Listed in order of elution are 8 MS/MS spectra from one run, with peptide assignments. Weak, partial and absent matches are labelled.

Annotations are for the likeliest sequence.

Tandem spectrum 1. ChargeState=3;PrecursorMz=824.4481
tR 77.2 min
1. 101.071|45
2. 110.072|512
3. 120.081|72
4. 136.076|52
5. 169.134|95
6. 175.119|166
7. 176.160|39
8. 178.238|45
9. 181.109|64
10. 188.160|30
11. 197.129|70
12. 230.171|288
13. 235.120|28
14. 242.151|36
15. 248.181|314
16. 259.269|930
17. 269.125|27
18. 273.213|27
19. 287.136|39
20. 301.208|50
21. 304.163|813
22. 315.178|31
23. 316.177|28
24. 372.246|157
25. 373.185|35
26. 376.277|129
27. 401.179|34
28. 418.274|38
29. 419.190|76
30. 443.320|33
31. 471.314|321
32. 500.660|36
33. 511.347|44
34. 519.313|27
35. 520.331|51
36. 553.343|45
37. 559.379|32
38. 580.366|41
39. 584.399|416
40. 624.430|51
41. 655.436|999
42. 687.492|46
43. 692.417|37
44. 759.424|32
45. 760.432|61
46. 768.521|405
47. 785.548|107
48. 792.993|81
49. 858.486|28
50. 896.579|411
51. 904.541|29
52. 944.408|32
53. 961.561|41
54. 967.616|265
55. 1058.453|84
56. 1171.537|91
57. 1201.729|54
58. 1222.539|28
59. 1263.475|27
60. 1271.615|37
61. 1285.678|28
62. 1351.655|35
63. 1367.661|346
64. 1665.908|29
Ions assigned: 101.071 = imm(Q) | 110.072 = imm(H) | 120.081 = imm(F) | 136.076 = imm(Y) | 169.134 = int. PV-CO | 175.119 = y(1) | 197.129 = int. PV | 230.171 = whole tag | 235.120 = int. HP | 242.151 = int. LQ | 273.213 = a(1) | 287.136 = y(2)-NH3 | 301.208 = b(1) | 304.163 = y(2) | 372.246 = b(2) | 401.179 = y(3)-H2O | 419.190 = y(3) | 443.320 = a(3) | 471.314 = b(3) | 584.399 = b(4) | 655.436 = b(5) | 768.521 = b(6) | 896.579 = b(7) | 944.408 = y(7) | 967.616 = b(8) | 1058.453 = y(8) | 1171.537 = y(9) | 1201.729 = b(10) | 1367.661 = y(11)
First choice: (tmt)-AAVLALQAHPVLNSFYQN(deam)ER
Reliability: 99%
Neutral mass: 2470.322 Da
Residues whose order the peaks leave open: S14-Q17

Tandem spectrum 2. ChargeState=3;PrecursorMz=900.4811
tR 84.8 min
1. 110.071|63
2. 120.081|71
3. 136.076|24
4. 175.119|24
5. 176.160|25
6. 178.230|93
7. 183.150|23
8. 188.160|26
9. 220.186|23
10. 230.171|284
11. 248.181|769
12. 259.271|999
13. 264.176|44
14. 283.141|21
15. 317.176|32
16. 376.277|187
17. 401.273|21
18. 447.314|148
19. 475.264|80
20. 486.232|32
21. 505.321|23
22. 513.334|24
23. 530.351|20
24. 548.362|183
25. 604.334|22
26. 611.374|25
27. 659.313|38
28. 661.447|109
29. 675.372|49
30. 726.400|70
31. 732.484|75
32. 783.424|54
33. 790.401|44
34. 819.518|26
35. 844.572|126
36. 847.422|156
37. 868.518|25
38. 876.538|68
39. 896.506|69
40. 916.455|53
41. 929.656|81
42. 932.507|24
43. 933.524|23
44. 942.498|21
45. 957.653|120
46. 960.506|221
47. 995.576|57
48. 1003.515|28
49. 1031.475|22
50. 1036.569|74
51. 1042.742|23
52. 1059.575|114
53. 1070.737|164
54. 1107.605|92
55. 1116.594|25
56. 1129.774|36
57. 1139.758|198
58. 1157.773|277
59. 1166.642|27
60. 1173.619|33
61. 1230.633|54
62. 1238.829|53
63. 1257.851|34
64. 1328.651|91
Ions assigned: 120.081 = imm(F) | 230.171 = whole tag | 376.277 = y(1) | 447.314 = y(2) | 530.351 = y(3)-H2O | 548.362 = y(3) | 604.334 = b(4) | 611.374 = b(5)-CH4SO | 661.447 = y(4) | 675.372 = b(5) | 726.400 = y(12)-NH3++ | 732.484 = y(5) | 783.424 = y(14)-NH3++ | 790.401 = b(6) | 819.518 = y(6) | 847.422 = b(7) | 876.538 = y(7) | 896.506 = b(8)-CH4SO | 932.507 = a(8) | 942.498 = b(8)-H2O | 960.506 = b(8) | 995.576 = b(9)-CH4SO | 1036.569 = y(8) | 1059.575 = b(9) | 1107.605 = y(9) | 1116.594 = b(10) | 1166.642 = b(12)-CH4SO | 1173.619 = b(11) | 1230.633 = b(12)
First choice: (tmt)-GM(ox)LGAN(deam)GIVGGGFTLAC(cam)GSALTAK(tmt) selected as M+1
Reliability: 90%
Neutral mass: 2698.421 Da (M+1 peak)
Residues whose order the peaks leave open: G1-G4, F13-L15

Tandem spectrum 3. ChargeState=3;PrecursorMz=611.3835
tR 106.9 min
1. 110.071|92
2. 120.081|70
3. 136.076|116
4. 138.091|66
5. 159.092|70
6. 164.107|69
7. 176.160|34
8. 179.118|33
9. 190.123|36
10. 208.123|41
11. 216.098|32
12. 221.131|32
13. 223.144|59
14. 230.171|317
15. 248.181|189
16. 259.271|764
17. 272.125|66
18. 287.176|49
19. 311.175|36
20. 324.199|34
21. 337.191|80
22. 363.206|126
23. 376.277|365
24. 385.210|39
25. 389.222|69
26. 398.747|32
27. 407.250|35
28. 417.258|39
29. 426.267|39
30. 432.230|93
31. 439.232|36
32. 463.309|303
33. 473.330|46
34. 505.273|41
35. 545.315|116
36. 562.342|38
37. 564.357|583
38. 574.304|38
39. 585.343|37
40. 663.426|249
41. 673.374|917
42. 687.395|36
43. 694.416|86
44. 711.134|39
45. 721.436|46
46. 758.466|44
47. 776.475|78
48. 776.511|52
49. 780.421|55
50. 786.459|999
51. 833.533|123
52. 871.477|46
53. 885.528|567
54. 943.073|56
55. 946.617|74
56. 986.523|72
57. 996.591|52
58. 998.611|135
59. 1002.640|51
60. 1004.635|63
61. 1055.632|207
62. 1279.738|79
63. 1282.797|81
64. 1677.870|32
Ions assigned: 230.171 = whole tag | 376.277 = y(1) | 432.230 = b(2) | 463.309 = y(2) | 545.315 = b(3) | 564.357 = y(3) | 663.426 = y(4) | 673.374 = b(4) | 758.466 = a(5) | 776.511 = y(5) | 786.459 = b(5) | 833.533 = y(6) | 885.528 = b(6) | 946.617 = y(7) | 998.611 = b(7) | 1055.632 = b(8)
First choice: (tmt)-SDLQLVLGLVTSK(tmt) selected as M+1
Reliability: 99%
Neutral mass: 1831.129 Da (M+1 peak)
Residues whose order the peaks leave open: S1-D2

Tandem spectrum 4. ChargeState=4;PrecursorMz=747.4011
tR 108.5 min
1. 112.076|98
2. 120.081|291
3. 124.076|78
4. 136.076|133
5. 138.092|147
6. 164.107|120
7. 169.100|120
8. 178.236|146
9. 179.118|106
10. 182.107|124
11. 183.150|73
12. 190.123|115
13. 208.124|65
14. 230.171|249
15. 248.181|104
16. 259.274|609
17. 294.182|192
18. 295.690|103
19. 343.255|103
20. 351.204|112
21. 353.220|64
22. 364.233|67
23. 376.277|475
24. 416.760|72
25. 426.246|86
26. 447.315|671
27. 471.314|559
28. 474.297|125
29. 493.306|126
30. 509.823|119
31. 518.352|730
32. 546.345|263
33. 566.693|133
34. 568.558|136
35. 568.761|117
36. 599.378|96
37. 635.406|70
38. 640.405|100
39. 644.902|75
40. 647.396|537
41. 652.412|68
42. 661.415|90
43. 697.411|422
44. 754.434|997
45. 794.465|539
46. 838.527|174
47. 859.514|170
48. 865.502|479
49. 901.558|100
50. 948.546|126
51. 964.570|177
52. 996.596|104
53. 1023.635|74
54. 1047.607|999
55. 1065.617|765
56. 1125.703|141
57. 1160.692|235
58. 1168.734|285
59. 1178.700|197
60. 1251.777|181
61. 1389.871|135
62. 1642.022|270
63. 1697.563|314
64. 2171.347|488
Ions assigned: 120.081 = imm(F) | 136.076 = imm(Y) | 230.171 = whole tag | 343.255 = b(1) | 376.277 = y(1) | 447.315 = y(2) | 471.314 = b(2) | 518.352 = y(3) | 647.396 = y(4) | 697.411 = b(4) | 754.434 = b(5) | 794.465 = y(5) | 865.502 = y(6) | 964.570 = b(7) | 1047.607 = b(8)-H2O | 1065.617 = b(8) | 1160.692 = b(9)-H2O | 1178.700 = b(9)
First choice: (tmt)-LQPEGPLTLFGYSAGC(cam)SLAFEAAK(tmt) selected as M+1
Reliability: 98%
Neutral mass: 2985.575 Da (M+1 peak)
Residues whose order the peaks leave open: P3-E4, P6-L7, F10-L18

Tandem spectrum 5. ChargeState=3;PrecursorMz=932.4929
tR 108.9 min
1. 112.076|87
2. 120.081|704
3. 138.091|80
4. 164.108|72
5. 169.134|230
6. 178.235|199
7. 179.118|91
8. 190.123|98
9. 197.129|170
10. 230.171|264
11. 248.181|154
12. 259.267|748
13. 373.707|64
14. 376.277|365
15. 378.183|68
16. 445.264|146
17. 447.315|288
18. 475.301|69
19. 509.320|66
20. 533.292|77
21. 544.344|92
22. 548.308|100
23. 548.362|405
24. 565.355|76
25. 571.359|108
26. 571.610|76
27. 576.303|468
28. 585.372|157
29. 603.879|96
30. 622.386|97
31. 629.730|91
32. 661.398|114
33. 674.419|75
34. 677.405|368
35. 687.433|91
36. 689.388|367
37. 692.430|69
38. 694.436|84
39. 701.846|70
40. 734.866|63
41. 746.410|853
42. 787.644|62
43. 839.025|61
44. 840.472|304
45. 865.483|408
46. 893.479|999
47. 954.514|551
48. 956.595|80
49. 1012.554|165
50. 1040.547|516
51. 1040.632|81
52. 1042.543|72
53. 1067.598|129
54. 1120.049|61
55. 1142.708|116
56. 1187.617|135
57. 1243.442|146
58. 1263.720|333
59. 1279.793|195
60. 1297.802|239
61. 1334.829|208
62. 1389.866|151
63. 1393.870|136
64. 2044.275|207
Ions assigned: 120.081 = imm(F) | 169.134 = int. PV-CO | 197.129 = int. PV | 230.171 = whole tag | 376.277 = y(1) | 445.264 = b(3) | 447.315 = y(2) | 548.308 = a(4) | 548.362 = y(3) | 576.303 = b(4) | 661.398 = a(5) | 677.405 = y(4) | 689.388 = b(5) | 746.410 = b(6) | 840.472 = y(5) | 865.483 = a(7) | 893.479 = b(7) | 954.514 = y(6) | 1012.554 = a(8) | 1040.547 = b(8) | 1067.598 = y(7) | 1187.617 = b(9) | 1263.720 = y(9)
First choice: (tmt)-AGSMIGFFFTNEPVINYETAK(tmt) selected as M+1
Reliability: 98%
Neutral mass: 2794.457 Da (M+1 peak)
Residues whose order the peaks leave open: A1-S3, T10-E12, P13-V14

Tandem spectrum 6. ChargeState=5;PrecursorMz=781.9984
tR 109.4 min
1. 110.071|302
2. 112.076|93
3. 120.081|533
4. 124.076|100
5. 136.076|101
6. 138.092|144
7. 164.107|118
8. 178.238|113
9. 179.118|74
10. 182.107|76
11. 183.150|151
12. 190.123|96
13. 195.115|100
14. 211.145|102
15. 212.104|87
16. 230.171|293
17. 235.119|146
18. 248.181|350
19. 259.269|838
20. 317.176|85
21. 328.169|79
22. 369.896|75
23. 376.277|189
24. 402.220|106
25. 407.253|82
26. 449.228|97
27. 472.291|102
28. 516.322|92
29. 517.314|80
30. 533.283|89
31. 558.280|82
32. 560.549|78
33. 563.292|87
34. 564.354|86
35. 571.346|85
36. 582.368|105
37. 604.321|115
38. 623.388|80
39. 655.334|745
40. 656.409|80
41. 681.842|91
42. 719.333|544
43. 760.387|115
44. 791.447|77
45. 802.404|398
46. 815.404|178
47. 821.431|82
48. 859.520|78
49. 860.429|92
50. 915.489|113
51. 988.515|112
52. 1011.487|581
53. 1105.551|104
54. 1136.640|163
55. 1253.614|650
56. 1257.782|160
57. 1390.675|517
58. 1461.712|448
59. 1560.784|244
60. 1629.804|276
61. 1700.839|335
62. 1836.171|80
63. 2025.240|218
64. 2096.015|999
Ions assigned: 110.071 = imm(H) | 120.081 = imm(F) | 136.076 = imm(Y) | 183.150 = int. IP-CO | 211.145 = int. IP | 212.104 = int. PN | 230.171 = whole tag | 235.119 = int. PH | 402.220 = b(2) | 449.228 = b(6)++ | 533.283 = int. PHAGGL | 558.280 = y(4)-CH4SO | 655.334 = y(5)-CH4SO | 719.333 = y(5) | 760.387 = b(5) | 802.404 = y(6)-CH4SO | 815.404 = b(13)-H2O++ | 915.489 = y(7)-CH4SO | 1011.487 = b(7) | 1253.614 = b(9) | 1390.675 = b(10) | 1461.712 = b(11) | 1560.784 = b(12) | 1629.804 = b(13)-H2O | 1700.839 = b(14)-H2O | 2096.015 = b(17)
First choice: (tmt)-GDWATHNIEHAVSAVYDIPHAGGLAILFPNWM(ox)R selected as M+2
Reliability: 80%
Next best: (tmt)-GDWATHNIEHAVSAVYDIPHAGGLAILFPNW(ox)MR selected as M+2 5%
Too few site-determining ions to place the modification firmly.
Neutral mass: 3904.956 Da (M+2 peak)

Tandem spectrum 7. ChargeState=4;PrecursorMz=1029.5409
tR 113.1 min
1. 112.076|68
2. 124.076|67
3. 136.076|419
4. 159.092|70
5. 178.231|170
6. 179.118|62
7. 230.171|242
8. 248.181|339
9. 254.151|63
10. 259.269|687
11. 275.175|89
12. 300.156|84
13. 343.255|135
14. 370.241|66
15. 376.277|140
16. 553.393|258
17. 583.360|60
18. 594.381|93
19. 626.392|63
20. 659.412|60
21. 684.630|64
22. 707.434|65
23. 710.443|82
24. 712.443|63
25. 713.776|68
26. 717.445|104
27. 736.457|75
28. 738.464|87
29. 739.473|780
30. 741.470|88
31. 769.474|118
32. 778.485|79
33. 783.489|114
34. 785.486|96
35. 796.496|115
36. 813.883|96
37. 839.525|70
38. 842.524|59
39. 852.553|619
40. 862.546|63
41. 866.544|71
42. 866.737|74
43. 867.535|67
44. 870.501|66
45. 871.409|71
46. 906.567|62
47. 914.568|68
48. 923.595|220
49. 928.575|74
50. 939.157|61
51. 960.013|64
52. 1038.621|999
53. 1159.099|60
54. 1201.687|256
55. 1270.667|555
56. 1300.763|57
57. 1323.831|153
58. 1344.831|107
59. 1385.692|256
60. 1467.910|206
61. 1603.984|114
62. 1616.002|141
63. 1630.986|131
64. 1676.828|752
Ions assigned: 136.076 = imm(Y) | 159.092 = imm(W) | 230.171 = whole tag | 254.151 = int. VPG | 300.156 = int. IAD | 343.255 = b(1) | 376.277 = y(1) | 553.393 = b(3) | 594.381 = y(3) | 739.473 = b(4) | 852.553 = b(5) | 870.501 = y(5) | 923.595 = b(6) | 1038.621 = b(7) | 1201.687 = b(8) | 1270.667 = y(8) | 1300.763 = b(9) | 1385.692 = y(9) | 1676.828 = y(12)
First choice: (tmt)-LPIWIADYVLASYGTGAVM(ox)AVPGHDERDFEFAK(tmt) selected as M+2
Reliability: 90%
Neutral mass: 4114.134 Da (M+2 peak)
Residues whose order the peaks leave open: P2-I3, L10-V21, P22-H24, E26-D28, F29-E30, F31-A32

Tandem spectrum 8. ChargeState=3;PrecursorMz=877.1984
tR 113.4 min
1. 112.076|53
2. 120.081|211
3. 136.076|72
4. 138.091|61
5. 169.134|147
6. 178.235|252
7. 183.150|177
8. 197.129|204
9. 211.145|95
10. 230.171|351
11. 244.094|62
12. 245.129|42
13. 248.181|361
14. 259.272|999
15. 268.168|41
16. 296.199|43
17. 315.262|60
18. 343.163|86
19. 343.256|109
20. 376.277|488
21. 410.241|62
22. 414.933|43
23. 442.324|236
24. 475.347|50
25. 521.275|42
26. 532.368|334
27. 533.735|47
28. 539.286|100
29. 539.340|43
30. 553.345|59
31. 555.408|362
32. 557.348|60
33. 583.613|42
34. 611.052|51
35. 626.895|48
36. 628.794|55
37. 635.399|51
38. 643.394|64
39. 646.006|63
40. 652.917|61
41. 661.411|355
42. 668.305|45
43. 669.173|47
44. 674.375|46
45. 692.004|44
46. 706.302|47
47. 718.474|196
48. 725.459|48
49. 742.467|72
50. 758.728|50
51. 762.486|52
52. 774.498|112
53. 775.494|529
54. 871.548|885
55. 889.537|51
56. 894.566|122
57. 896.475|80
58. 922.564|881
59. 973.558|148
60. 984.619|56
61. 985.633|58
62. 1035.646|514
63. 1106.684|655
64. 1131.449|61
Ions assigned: 120.081 = imm(F) | 136.076 = imm(Y) | 169.134 = int. PV-CO | 183.150 = int. LP-CO | 197.129 = int. PV | 211.145 = int. LP | 230.171 = whole tag | 244.094 = int. NE | 268.168 = int. APV | 296.199 = int. PVV | 315.262 = a(1) | 343.163 = int. VNE | 343.256 = b(1) | 376.277 = y(1) | 410.241 = int. PVVN | 442.324 = b(2) | 475.347 = y(2) | 532.368 = y(3) | 539.286 = int. PVVNE | 555.408 = b(3) | 643.394 = y(4)-H2O | 661.411 = y(4) | 718.474 = b(4) | 774.498 = y(5) | 775.494 = b(5) | 871.548 = y(6) | 894.566 = a(6) | 922.564 = b(6) | 1035.646 = b(7) | 1106.684 = b(8)
First choice: (tmt)-LVIYGFLAPVVNELPIEGVK(tmt) selected as M+1
Reliability: 98%
Neutral mass: 2628.573 Da (M+1 peak)
Residues whose order the peaks leave open: P9-L14

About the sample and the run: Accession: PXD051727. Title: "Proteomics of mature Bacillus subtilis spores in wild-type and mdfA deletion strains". Material from Bacillus subtilis PY79 was analysed. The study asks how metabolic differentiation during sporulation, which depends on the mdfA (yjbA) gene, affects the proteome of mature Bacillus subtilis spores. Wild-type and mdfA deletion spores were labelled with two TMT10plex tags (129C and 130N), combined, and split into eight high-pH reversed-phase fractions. The sample: strain: PY79; material: mature spores; extract: high pH reversed-phase peptide fraction; fraction: 7. The proteins underwent trypsin digestion. Data acquired on Orbitrap Fusion.